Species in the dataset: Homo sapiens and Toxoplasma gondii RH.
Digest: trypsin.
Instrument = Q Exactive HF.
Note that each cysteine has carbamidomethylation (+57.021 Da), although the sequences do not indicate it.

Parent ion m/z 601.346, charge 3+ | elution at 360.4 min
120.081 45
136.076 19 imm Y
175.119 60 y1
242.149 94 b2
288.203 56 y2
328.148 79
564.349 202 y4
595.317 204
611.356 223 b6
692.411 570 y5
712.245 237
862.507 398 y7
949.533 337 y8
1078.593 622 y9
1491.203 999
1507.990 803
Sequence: IQIAQGLESAVQYLLR
How sure: 99%
Chemical formula: C81H136N22O24
Calculated mass: 1801.0098 Da
Cleavages seen: 9 of 15
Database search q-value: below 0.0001
Neutral mass: 1801.016 Da